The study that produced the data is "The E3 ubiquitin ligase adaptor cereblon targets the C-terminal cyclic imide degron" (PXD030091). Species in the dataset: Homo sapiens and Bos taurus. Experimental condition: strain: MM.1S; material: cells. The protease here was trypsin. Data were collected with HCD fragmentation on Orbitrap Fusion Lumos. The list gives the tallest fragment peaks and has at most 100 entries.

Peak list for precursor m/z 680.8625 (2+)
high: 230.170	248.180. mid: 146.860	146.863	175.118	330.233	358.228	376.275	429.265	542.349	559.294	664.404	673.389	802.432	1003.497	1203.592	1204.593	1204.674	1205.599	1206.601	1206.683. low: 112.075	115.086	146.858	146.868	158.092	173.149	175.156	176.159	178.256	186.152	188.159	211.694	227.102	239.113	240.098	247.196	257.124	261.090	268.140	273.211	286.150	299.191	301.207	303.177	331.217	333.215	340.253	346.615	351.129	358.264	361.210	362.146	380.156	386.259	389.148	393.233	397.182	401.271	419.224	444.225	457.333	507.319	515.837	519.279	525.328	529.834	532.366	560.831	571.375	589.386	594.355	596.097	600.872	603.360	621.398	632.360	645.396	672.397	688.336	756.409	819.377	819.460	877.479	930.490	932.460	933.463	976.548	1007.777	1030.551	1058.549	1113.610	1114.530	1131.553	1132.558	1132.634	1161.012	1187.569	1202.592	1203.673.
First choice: [TMT6plex]-QALMEQQQR
P(correct): 0.99
Alternatives: n/a
Formula: C53[13C]4H98N17[15N]O18S; Calculated mass: 1359.7132 Da; Intensity explained: 38%; Bond coverage: 8 of 8; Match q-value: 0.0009; Source protein: Intersectin-2 (ITSN2, Q9NZM3); Protein positions: 383-391; Organism: Homo sapiens; Stretches of unproven order: none
Ions assigned: 158.092 is y1-NH3; 175.118 is y1; 230.170 is intact tag; 286.150 is y2-NH3; 303.177 is y2; 330.233 is a1; 358.228 is b1; 389.148 is internal MEQ; 401.271 is a2; 429.265 is b2; 525.328 is b3-NH3; 542.349 is b3; 559.294 is y4; 645.396 is a4; 673.389 is b4; 688.336 is y5; 802.432 is b5; 819.377 is y6; 930.490 is b6; 932.460 is y7; 933.463 is y7 13C; 1003.497 is y8; 1030.551 is a7; 1058.549 is b7